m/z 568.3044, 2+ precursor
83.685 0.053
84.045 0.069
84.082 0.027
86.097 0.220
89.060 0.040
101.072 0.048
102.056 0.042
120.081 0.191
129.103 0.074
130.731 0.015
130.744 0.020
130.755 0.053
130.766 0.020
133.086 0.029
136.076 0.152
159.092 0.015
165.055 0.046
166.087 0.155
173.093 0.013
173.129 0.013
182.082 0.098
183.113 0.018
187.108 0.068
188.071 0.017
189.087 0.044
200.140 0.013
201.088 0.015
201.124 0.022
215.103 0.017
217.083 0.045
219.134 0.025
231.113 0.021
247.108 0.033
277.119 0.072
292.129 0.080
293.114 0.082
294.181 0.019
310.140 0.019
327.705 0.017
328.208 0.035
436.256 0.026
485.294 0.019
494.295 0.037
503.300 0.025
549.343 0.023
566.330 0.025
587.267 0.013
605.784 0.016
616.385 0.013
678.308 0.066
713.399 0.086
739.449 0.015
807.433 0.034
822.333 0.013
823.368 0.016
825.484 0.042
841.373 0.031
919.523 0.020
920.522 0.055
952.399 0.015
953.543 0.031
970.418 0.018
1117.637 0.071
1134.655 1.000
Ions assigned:
y1 +F: 166.087
y2 +K: 294.181
y4 +AA: 436.256
y5 +I: 549.343
y8 +EQL: 919.523
b2 +SE: 217.083
b5 +EQL: 587.267
a2: 189.087
imm(E-H2O): 84.045
imm(K-NH3): 84.082
imm(L/I): 86.097
imm(Q): 101.072
imm(E): 102.056
imm(F): 120.081
Best hit: SEEQLIAAKF 99%
Mods: none
Chemical formula: C51H82N12O17
Monoisotopic mass: 1134.5921 Da
Precursor mass error: +1.9 ppm
Source protein: Bifunctional phosphoribosylaminoimidazole carboxylase/phosphoribosylaminoimidazole succinocarboxamide synthetase (PAICS, P22234)
Organism: Homo sapiens
Residues the ladder does not order: S1-E2, E3-L5

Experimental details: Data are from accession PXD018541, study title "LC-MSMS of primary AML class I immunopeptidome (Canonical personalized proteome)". Sample from Homo sapiens. Recorded for this sample: material: xenograft tumor from NSG mouse; clinical group: acute myeloid leukemia; extract: MHC class I peptides. The analysis was done without digesting the sample with a protease. These spectra were measured on Q Exactive HF.